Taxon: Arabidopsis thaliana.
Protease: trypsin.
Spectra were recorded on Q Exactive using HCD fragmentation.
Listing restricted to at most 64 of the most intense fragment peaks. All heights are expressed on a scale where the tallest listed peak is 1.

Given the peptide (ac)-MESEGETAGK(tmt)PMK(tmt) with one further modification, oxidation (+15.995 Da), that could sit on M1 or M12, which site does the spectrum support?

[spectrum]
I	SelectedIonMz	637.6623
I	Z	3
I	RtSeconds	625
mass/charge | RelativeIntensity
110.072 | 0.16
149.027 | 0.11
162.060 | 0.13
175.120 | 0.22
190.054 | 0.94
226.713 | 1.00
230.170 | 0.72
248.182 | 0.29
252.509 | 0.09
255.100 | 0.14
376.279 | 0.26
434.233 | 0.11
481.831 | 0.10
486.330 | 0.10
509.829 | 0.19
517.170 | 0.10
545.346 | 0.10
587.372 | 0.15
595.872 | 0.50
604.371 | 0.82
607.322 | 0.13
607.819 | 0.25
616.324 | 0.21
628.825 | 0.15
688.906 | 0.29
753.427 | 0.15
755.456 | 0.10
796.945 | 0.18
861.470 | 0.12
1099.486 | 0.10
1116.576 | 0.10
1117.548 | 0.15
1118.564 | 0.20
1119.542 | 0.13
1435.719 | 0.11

Modification site M1, peptide (ac)-M(ox)ESEGETAGK(tmt)PMK(tmt). b1 at 190.054, y7++ at 595.872 and y3 at 604.371: consistent with M1, not with M12.

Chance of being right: 99%
Peaks accounted for:
ion	m/z
y1	376.279
y3	604.371
y5++	509.829
y6++	545.346
y7++	595.872
y9++	688.906
y10++	753.427
y11++	796.945
y12++	861.470
b1	190.054
b2-CH4SO	255.100
a1	162.060
prec-CH4SO+++	616.324
int. AGK(tmt)	486.330
int. TAGK(tmt)	587.372
whole tag	230.170